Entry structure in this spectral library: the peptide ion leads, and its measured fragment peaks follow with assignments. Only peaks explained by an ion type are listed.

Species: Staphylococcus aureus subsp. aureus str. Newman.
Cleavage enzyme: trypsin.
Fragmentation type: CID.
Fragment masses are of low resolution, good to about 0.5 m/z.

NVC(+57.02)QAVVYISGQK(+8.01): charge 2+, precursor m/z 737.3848
m=340.29 i=4 = y3
m=374.18 i=8 = b3
m=427.23 i=23 = y4
m=540.37 i=12 = y5
m=556.23 i=7 = b5-NH3
m=572.96 i=52 = b5
m=622.08 i=13 = y11-H2O 2+
m=630.81 i=100 = y11 2+
m=655.43 i=14 = b6-NH3
m=672.33 i=31 = b6
m=703.46 i=74 = y6
m=754.42 i=13 = b7-NH3
m=771.37 i=27 = b7
m=802.51 i=64 = y7
m=901.63 i=45 = y8
m=916.61 i=4 = b8-H2O
m=917.53 i=6 = b8-NH3
m=934.60 i=15 = b8
m=972.66 i=35 = y9
m=1047.55 i=27 = b9
m=1048.51 i=3 = b9 iso1
m=1100.70 i=20 = y10
m=1134.61 i=10 = b10
m=1260.75 i=33 = y11
m=1319.71 i=5 = b12
Probability: 0.99

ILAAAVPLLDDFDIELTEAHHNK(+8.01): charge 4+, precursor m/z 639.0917
m=227.21 i=2 = b2
m=440.34 i=6 = b5
m=539.38 i=16 = b6
m=540.36 i=2 = b6 iso1
m=602.53 i=14 = y15 3+
m=611.46 i=3 = b12-H2O 2+
m=672.46 i=100 = y17 3+
m=731.55 i=9 = y12 2+ or b8-H2O
m=749.57 i=16 = b8
m=750.65 i=3 = b8 iso1
m=776.65 i=16 = y21 3+
m=788.95 i=20 = y13 2+
m=846.52 i=75 = y14 2+
m=902.87 i=24 = y15 2+
m=959.56 i=11 = y16 2+ or b10-H2O
m=1008.28 i=54 = y17 2+
Probability: 0.99